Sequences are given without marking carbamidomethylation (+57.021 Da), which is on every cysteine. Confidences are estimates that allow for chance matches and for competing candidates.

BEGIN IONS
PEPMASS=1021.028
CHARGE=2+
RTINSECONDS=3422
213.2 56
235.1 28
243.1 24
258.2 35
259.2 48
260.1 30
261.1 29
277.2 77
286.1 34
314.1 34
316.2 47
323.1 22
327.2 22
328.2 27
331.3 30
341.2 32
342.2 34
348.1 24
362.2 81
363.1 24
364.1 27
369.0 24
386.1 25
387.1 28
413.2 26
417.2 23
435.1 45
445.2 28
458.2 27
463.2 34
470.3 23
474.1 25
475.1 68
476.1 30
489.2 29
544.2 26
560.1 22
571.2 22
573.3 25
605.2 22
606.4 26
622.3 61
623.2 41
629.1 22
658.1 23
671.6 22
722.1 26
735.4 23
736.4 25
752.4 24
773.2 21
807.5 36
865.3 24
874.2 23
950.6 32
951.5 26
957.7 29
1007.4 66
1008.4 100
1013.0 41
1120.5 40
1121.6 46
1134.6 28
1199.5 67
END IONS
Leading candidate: VSFEAGMAQLGGSALFLSQK (90%)
Intensity explained: 27%; Taxon: Bacillus subtilis; Measured neutral mass: 2040.041 Da; Order not fixed by the main ion series: V1-E4, A5-M7, A8-Q9, G12-A14, S18-K20
Peak assignments: 316.2 b3-H2O | 362.2 y3 | 363.1 y3 iso1 | 445.2 b4-H2O | 458.2 y4-NH3 | 463.2 b4 | 475.1 y4 | 573.3 b6-H2O | 622.3 y5 | 722.1 b7 | 735.4 y6 | 950.6 y9 | 1007.4 y10 | 1120.5 y11

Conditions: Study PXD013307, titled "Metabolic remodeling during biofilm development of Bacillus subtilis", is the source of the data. Species sampled: Bacillus subtilis subsp. subtilis NCIB 3610 = ATCC 6051 = DSM 10. Time-resolved study of metabolic remodeling during pellicle biofilm development in Bacillus subtilis, combining metabolomics, transcriptomics and proteomics. Biofilm cells were sampled at time points from 8 to 32 hours of growth; these runs are proteomic analyses of late biofilm time points. Cell pellets lysed in 6 M guanidine HCl with heating, methanol precipitation, reduction/alkylation (TCEP/CAA) in urea, overnight trypsin digestion, Strata-X desalting; peptides analysed by nanoLC-MS/MS on Orbitrap instruments. Digestion of the proteins employed trypsin. MS2 fragmentation method: HCD. The fragment scans are low resolution (about ±0.5 m/z).